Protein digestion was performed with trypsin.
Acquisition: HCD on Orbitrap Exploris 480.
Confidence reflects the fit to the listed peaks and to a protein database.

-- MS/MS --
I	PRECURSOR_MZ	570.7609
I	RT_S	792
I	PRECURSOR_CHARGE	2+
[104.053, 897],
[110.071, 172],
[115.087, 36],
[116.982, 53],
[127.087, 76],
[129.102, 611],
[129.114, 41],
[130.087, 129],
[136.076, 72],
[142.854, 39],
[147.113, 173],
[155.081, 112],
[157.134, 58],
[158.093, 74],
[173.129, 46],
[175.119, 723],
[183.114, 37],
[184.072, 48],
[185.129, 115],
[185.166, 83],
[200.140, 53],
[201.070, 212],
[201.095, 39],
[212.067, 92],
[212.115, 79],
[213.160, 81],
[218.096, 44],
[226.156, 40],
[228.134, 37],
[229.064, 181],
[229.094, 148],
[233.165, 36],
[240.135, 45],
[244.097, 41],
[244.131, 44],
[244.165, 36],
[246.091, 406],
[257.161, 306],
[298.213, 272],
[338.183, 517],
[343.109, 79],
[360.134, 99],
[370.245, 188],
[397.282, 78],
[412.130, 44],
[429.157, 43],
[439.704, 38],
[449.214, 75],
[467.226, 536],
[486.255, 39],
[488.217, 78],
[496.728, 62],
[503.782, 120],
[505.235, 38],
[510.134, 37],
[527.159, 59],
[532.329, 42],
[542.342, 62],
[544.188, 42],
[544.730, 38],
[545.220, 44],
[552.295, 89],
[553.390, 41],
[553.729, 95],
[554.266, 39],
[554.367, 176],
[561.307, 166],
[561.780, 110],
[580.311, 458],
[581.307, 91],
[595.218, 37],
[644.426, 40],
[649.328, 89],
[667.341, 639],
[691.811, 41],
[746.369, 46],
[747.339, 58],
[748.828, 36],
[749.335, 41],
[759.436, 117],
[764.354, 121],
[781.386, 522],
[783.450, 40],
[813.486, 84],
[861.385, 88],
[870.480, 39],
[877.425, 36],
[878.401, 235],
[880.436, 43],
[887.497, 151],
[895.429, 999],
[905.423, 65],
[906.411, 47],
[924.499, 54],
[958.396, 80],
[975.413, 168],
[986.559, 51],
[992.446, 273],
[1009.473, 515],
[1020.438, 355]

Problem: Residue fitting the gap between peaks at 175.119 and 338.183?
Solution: A gap of 163.064 fits tyrosine (Y), residue mass 163.063.

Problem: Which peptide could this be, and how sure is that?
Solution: MNNNSIEYR
Probability: 99%
Competing matches: none found

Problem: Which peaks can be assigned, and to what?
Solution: 175.119 = y1 +R | 338.183 = y2 +Y | 467.226 = y3 +E | 580.311 = y4 +I | 667.341 = y5 +S | 781.386 = y6 +N | 895.429 = y7 +N | 1009.473 = y8 +N | 505.235 = y8++ | 246.091 = b2 +MN | 360.134 = b3 +N | 158.093 = y1-NH3 | 449.214 = y3-H2O | 649.328 = y5-H2O | 764.354 = y6-NH3 | 877.425 = y7-H2O | 878.401 = y7-NH3 | 439.704 = y7-NH3++ | 992.446 = y8-NH3 | 496.728 = y8-NH3++ | 229.064 = b2-NH3 | 343.109 = b3-NH3 | 544.188 = b5-NH3 | 218.096 = a2 | 229.094 = NN internal | 104.053 = immonium M | 129.114 = immonium R | 136.076 = immonium Y

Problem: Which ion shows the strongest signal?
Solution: The peak at m/z 895.429 belongs to y7, i.e. the last 7 residues (NNSIEYR), charge 1+.

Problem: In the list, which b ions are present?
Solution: b2 and b3.

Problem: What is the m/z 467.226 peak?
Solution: m/z 467.226 corresponds to y3, i.e. the last 3 residues (EYR), charge 1+.